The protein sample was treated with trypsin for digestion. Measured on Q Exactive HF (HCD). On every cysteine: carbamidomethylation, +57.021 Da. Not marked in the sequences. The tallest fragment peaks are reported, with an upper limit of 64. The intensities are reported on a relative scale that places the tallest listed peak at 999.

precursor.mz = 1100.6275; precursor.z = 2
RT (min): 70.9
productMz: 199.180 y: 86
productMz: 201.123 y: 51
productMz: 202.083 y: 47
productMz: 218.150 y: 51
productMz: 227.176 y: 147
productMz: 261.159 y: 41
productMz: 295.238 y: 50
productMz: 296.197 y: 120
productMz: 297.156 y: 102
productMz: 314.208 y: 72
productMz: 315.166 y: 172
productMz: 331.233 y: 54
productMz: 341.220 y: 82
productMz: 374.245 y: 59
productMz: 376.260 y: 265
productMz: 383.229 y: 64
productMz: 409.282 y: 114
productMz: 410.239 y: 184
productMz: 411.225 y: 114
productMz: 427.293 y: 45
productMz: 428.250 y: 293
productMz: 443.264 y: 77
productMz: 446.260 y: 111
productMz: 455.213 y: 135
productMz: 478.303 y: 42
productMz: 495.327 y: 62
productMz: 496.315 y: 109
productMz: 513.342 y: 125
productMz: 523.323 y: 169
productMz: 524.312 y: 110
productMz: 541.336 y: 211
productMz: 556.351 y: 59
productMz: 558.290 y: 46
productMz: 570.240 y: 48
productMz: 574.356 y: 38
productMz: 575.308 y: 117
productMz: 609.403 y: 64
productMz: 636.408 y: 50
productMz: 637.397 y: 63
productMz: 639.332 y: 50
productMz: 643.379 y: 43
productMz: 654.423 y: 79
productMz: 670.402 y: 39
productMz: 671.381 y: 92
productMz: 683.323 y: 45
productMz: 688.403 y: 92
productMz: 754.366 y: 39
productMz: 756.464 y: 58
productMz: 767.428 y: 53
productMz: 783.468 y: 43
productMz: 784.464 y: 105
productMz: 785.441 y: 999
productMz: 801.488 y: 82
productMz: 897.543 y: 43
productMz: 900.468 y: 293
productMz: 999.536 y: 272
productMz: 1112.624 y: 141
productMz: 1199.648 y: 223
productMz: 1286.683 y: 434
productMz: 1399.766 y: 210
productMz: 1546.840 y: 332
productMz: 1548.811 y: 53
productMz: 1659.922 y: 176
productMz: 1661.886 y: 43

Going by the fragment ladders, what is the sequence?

For the precursor at m/z 1100.6275 in charge state 2+, the neutral mass is 2199.240 Da.

y-ion series, C-terminus onward, starting at 19.018 (water plus a proton):
y2 218.150: +199.132 = a gap that fits A + K (order open)
y3 331.233: +113.083 = L/I
y4 446.260: +115.027 = D
y5 575.308: +129.048 = E
y7 785.441: +210.133 = a gap that fits L/I + P (order open)
y8 900.468: +115.027 = D
y9 999.536: +99.068 = V
y10 1112.624: +113.088 = L/I
y11 1199.648: +87.024 = S
y12 1286.683: +87.035 = S
y13 1399.766: +113.083 = L/I
y14 1546.840: +147.074 = F
y15 1659.922: +113.082 = L/I
From the last y ion to the whole peptide (MH+): 540.33 = a stretch that the mass alone does not identify

b-ion series, N-terminus onward, starting at 1.007 (a proton):
b2 227.176: +226.169 = a mass that would fit L/I + L/I
b3 341.220: +114.044 = N
b4 428.250: +87.030 = S
b5 541.336: +113.086 = L/I
b6 654.423: +113.087 = L/I
b7 801.488: +147.065 = F

These singly charged ions give only part of the sequence: <226.169>NSLLFLSSLVD<210.133>EDL<199.132>. Any L could be I.

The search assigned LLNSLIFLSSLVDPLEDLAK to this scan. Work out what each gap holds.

LL accounts for the 226.169 gap (calc. 226.168).
PL accounts for the 210.133 gap (calc. 210.137).
AK accounts for the 199.132 gap (calc. 199.132).
The whole peptide comes to 2199.240 Da, against 2199.240 measured.

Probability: 99%
Labelled peaks: 218.150 (y2), 331.233 (y3), 446.260 (y4), 575.308 (y5), 785.441 (y7), 900.468 (y8), 999.536 (y9), 1112.624 (y10), 1199.648 (y11), 1286.683 (y12), 1399.766 (y13), 1546.840 (y14), 1659.922 (y15), 227.176 (b2), 341.220 (b3), 428.250 (b4), 541.336 (b5), 654.423 (b6), 801.488 (b7), 201.123 (y2-NH3), 314.208 (y3-NH3), 767.428 (y7-H2O), 410.239 (b4-H2O), 411.225 (b4-NH3), 523.323 (b5-H2O), 524.312 (b5-NH3), 636.408 (b6-H2O), 637.397 (b6-NH3), 783.468 (b7-H2O), 784.464 (b7-NH3), 897.543 (b8-NH3), 199.180 (a2), 513.342 (a5), 202.083 (int(NS)), 261.159 (int(IF)), 297.156 (int(LNS-H2O)), 315.166 (int(LNS)), 374.245 (int(LIF)), 455.213 (int(DPLE)), 639.332 (int(PLEDLA))